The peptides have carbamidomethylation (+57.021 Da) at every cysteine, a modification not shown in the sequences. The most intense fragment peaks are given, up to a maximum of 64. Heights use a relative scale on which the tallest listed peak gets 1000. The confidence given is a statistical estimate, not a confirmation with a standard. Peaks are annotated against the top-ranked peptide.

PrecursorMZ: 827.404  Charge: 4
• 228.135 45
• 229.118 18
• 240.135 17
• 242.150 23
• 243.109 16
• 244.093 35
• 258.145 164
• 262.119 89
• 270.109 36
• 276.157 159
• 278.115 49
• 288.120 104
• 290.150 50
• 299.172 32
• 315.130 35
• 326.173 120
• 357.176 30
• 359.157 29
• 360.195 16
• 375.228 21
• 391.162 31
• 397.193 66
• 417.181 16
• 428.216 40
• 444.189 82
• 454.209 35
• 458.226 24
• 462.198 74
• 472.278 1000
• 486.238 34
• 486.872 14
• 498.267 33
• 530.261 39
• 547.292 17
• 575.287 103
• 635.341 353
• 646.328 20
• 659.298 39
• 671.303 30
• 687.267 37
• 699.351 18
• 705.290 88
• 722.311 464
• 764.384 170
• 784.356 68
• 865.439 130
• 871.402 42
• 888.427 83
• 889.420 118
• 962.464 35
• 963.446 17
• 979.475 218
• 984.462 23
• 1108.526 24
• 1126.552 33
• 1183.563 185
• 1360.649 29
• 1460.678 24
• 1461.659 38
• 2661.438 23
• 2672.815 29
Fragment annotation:
y2: 276.157
y3: 375.228
y4: 472.278
y5: 635.341
y6: 764.384
y7: 865.439
y8: 979.475
y9: 1126.552
y10: 1183.563
y13: 1460.678
b3: 290.150
b5: 462.198
b6: 575.287
b7: 646.328
b9: 888.427
y2-H2O: 258.145
y8-NH3: 962.464
y9-H2O: 1108.526
b5-H2O: 444.189
b9-NH3: 871.402
b10-NH3: 984.462
a6: 547.292
int. VQ: 228.135
int. DI: 229.118
int. QL: 242.150
int. NQ: 243.109
int. AGD: 244.093
int. FN: 262.119
int. ATD-H2O: 270.109
int. GGY: 278.115
int. ATD: 288.120
int. IAN: 299.172
int. PVE: 326.173
int. AGDI: 357.176
int. ATDA: 359.157
int. YPV: 360.195
int. FAGD: 391.162
Potential peptides:
1. AFAGDIANQLATDAVQIFGGYGFNTEYPVEK: firm
Mods: none | Molecular formula: C151H220N36O48 | Theoretical neutral mass: 3305.5881 Da | Explained intensity: 73% | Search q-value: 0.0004 | Organism: Mus musculus | Stretches of unproven order: A1-A3, G4-D5, N8-Q9, L10-F18, G19-Y21, E30-K31

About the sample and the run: Sample organism: Mus musculus. The sample: material: heart mitochondria; extract: digitonin, BN-PAGE gel slices. Cleavage enzyme: trypsin. Analysis was carried out on Q Exactive. These are deconvoluted peaks, so an ion of higher charge, the precursor included, can appear at its 1+ m/z.